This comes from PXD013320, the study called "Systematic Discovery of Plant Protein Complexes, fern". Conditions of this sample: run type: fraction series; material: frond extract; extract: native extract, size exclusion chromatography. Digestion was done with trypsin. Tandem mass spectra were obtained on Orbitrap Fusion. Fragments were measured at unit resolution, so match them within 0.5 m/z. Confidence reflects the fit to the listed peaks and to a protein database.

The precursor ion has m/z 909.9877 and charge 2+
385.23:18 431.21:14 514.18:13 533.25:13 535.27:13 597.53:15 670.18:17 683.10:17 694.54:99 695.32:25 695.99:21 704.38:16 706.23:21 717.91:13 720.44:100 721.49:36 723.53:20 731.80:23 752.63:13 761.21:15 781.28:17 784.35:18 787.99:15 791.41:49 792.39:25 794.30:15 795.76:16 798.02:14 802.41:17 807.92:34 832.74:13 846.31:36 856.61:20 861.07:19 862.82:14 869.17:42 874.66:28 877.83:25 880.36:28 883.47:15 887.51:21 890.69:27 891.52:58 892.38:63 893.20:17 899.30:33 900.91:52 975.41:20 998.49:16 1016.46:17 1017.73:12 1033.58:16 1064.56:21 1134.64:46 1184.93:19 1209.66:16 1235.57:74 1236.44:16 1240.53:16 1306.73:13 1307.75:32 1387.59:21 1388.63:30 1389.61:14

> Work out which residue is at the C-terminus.
That is arginine (R).

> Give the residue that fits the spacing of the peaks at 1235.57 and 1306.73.
gap=71.16; residue=alanine (A); residue mass=71.04

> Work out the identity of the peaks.
385.23  y3 +PIR
720.44  y6 +PTH
791.41  y7 +A
1033.58  y9 +EL
1134.64  y10 +T
1235.57  y11 +T
1306.73  y12 +A
874.66  y16^2
887.51  y8-17 or a9
900.91  precursor-18^2
721.49  y6 13C
792.39  y7 13C
1236.44  y11 13C

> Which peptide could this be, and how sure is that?
AAQEIATTELAPTHPIR
Reliability: very high, 99%

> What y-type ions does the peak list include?
y3, y6, y7, y9, y10, y11, y12 and y16.

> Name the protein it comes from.
14-3-3 domain-containing protein (KP509_08G061500, A0A8T2UGX8), residues 161 to 177.